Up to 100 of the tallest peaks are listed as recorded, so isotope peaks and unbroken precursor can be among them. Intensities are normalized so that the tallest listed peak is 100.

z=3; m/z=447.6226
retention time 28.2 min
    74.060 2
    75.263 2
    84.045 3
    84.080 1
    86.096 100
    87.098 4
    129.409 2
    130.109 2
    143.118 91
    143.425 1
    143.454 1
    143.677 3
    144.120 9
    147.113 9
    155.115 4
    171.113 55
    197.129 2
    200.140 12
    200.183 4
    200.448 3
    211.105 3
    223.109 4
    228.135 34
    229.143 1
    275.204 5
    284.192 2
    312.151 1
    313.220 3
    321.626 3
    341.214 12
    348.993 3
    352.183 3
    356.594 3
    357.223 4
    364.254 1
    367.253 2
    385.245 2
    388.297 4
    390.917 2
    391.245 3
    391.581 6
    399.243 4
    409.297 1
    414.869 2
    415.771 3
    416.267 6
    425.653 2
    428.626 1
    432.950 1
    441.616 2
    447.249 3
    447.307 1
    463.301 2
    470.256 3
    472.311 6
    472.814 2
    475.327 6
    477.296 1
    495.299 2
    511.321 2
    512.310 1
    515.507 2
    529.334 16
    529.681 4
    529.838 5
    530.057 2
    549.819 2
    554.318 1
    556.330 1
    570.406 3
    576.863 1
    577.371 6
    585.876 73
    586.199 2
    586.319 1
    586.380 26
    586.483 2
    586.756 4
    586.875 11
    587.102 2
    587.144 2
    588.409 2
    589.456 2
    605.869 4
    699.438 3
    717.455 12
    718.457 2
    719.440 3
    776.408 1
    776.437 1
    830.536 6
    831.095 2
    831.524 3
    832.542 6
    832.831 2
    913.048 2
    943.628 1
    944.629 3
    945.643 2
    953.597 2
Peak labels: 147.11 (y1 +K), 74.06 (y1(2+)), 275.20 (y2 +K), 388.30 (y3 +L), 475.33 (y4 +S), 588.41 (y5 +L), 717.46 (y6 +E), 830.54 (y7 +L), 415.77 (y7(2+)), 943.63 (y8 +I), 472.31 (y8(2+)), 529.33 (y9(2+) +N), 585.88 (y10(2+) +L), 390.92 (y10(3+)), 171.11 (b2 +GI), 284.19 (b3 +L), 511.32 (b5 +NI), 570.41 (y5-H2O), 699.44 (y6-H2O), 463.30 (y8-H2O(2+)), 576.86 (y10-H2O(2+)), 577.37 (y10-NH3(2+)), 143.12 (a2), 441.62 (p-H2O(3+)), 200.14 (LN-CO internal), 228.14 (LN internal), 84.05 (imm E-H2O), 84.08 (imm K-NH3), 86.10 (imm L/I), 87.10 (imm L/I isotope), 472.81 (y8(2+) isotope), 529.84 (y9(2+) isotope), 586.38 (y10(2+) isotope), 718.46 (y6 isotope)
Potential peptides:
  GILNILELSLKK (99%)
Modifications: none
Formula: C62H113N15O17
Error: +1.6 ppm
Bond coverage: 10 of 11
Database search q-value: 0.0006
Precursor neutral mass: 1339.846 Da

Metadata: Proteins were digested with trypsin. How were the ions fragmented? By CID.